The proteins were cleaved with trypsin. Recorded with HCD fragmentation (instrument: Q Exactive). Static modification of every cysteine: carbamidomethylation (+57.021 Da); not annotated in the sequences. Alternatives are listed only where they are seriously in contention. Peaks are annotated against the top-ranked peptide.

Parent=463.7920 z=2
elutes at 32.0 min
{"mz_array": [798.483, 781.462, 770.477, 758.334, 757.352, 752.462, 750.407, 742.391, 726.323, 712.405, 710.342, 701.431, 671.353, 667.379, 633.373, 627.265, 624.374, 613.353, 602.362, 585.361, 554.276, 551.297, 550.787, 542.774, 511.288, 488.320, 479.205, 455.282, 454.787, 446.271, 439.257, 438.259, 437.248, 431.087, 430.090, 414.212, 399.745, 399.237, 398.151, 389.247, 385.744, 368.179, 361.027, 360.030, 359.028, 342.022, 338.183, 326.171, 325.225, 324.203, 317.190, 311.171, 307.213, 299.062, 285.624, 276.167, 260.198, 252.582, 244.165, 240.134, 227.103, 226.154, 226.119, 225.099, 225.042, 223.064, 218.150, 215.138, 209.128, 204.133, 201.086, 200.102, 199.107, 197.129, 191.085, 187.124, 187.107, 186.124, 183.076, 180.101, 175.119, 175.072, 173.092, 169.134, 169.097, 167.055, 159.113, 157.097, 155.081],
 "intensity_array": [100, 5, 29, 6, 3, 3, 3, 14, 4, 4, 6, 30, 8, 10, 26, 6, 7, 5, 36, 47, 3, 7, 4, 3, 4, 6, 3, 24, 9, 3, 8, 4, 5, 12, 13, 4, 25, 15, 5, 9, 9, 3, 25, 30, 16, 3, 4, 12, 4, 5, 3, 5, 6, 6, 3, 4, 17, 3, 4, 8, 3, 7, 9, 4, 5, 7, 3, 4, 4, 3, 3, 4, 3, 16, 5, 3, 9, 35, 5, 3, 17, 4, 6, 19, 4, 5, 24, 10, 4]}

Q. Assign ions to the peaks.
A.
y1 +R	175.12
y2 +T	276.17
y3 +L	389.25
y4 +V	488.32
y5 +N	602.36
y6 +V	701.43
y7 +P	798.48
y7 2+	399.75
b2 +KP	226.15
b3 +V	325.23
b7	752.46
y7-NH3	781.46
b2-NH3	209.13
b3-H2O	307.21
prec-H2O 2+	454.79
prec-NH3 2+	455.28
internal PVN	311.17
internal PVNVLT	624.37

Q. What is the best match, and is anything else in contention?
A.
1) KPVNVLTR | near certain, 99%

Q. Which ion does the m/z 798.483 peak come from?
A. That's y7 at m/z 798.483, in other words the last 7 residues (PVNVLTR), charge 1+.